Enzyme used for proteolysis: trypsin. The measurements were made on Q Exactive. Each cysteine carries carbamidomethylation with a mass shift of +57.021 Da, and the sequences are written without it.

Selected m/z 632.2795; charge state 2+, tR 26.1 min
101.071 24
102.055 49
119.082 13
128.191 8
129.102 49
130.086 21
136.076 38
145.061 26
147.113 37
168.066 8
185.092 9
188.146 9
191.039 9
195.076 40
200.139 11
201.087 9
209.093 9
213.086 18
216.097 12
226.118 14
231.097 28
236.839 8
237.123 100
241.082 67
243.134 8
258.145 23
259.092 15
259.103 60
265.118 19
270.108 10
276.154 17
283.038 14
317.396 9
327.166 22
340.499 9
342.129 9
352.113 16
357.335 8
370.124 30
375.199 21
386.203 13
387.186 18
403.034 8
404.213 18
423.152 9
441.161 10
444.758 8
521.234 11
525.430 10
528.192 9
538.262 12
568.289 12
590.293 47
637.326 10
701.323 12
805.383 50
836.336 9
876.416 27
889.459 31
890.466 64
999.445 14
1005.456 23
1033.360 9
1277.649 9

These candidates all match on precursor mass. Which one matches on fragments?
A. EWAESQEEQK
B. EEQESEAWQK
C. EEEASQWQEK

Pick C, EEEASQWQEK.

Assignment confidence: very strong, 99%
Peaks accounted for: 147.113 [y1], 276.154 [y2], 404.213 [y3], 590.293 [y4], 805.383 [y6], 876.416 [y7], 1005.456 [y8], 259.092 [b2], 129.102 [y1-H2O], 130.086 [y1-NH3], 258.145 [y2-H2O], 386.203 [y3-H2O], 387.186 [y3-NH3], 701.323 [y5-NH3], 241.082 [b2-H2O], 370.124 [b3-H2O], 441.161 [b4-H2O], 528.192 [b5-H2O], 102.055 [a1], 231.097 [a2], 101.071 [Q immonium]